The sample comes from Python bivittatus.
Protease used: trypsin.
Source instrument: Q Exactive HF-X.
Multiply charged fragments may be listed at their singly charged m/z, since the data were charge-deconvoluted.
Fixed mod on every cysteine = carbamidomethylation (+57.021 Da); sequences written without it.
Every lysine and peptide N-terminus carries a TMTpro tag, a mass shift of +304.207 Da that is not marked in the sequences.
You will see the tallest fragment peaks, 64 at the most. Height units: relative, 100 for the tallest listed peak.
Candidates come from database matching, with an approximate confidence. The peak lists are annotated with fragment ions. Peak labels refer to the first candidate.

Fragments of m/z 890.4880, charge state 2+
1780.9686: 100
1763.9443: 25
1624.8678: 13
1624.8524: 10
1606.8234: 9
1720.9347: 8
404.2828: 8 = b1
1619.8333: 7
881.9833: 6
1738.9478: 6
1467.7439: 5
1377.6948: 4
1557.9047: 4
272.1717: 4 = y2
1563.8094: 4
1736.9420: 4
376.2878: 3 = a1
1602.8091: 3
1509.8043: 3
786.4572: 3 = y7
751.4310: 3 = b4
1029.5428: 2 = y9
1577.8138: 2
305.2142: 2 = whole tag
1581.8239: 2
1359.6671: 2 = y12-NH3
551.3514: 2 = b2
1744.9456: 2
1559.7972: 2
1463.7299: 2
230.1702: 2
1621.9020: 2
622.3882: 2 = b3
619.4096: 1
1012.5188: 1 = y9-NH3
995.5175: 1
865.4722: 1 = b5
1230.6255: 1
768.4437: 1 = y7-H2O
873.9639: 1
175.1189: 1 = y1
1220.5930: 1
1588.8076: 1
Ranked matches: {"VFAENETGISRPR": "confident"}
Mods: only the fixed ones
Explained intensity: 14%
Bonds covered: 8 of 12
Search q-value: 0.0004
Organism: Python bivittatus
Order not shown by the fragments: T7-R11